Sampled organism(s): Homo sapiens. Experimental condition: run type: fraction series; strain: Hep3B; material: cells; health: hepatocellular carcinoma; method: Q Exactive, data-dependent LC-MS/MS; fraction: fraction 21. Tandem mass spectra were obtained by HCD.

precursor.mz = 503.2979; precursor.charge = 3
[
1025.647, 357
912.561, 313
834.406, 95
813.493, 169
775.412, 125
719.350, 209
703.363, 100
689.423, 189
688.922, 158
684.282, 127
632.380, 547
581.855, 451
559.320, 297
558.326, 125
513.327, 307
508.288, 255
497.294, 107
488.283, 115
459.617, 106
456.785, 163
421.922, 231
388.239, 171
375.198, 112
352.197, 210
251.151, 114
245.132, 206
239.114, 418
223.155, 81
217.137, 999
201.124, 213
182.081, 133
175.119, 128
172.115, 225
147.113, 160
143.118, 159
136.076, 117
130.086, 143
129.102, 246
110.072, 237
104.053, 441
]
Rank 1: MLTHLVVRPGLGSK (99%)
PTMs: none
Calculated monoisotopic mass: 1506.8705 Da
Mass error: +0.9 ppm
Backbone bonds with an ion: 8 of 13
Precursor neutral mass: 1506.872 Da
Order not fixed by the main ion series: V7-R8, P9-S13
Fragment matches:
a2	217.137
y12^2	632.380
y11^2	581.855
immonium M	104.053
int. TH	239.114
y10	1025.647
y9	912.561
y10^2	513.327
y1-H2O	129.102
immonium H	110.072
y12^3	421.922
int. LTH	352.197
b2	245.132
y13^2 M+1	689.423
y11^3	388.239
y8	813.493
y9^2	456.785
y1	147.113
y13^2	688.922
y1-NH3	130.086
y6	558.326
int. HL	251.151
precursor-H2O^3	497.294
y13^3	459.617
int. HL-CO	223.155